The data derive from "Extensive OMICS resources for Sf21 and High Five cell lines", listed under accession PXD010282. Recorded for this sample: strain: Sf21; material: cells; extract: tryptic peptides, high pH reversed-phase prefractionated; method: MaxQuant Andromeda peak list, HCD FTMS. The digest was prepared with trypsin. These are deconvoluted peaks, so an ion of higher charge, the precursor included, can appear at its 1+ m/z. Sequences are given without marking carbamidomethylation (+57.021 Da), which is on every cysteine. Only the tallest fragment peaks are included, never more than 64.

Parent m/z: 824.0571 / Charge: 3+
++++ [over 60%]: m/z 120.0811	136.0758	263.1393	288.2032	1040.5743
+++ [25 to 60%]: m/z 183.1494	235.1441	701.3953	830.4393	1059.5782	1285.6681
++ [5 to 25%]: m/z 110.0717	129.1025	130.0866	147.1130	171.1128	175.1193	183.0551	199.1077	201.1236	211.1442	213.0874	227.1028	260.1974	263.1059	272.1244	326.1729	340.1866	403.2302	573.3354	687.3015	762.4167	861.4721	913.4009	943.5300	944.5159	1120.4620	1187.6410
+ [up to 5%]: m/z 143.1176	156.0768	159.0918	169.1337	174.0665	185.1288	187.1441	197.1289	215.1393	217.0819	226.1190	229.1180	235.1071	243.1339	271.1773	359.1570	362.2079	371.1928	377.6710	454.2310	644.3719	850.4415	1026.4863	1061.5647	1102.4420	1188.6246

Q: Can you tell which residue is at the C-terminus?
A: Arginine [R].

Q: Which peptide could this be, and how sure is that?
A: LGSENTCTEQYFPLEGAGIDLR [secure, 99%]

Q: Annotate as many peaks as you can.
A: y(10) 1040.57 | y(2) 288.20 | Imm-F 120.08 | Imm-Y 136.08 | y(7) 701.40 | y(8) 830.44 | internal PL-CO 183.15 | y(1) 175.12 | internal PL 211.14 | internal PLE 340.19 | b(10) 1120.46 | y(5) 573.34 | y(9) 943.53 | internal ID-CO 201.12 | b(2) 171.11 | y(11) 1187.64 | y(3) 403.23 | y(2)-NH3 271.18 | y(6) 644.37 | internal ID 229.12 | internal LE 243.13 | internal LEGA 371.19 | b(10)-H2O 1102.44 | internal TEQ 359.16 | a(2) 143.12 | internal LE-CO 215.14 | internal SE 217.08

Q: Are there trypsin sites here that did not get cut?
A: Count: 0.

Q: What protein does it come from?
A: NADH-ubiquinone oxidoreductase 75 kDa subunit, mitochondrial (LOC118271651, A0A9R0D7M0, Spodoptera frugiperda), residues 369 to 390; number of other genes with the same peptide: 1.

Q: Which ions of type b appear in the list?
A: b2 and b10.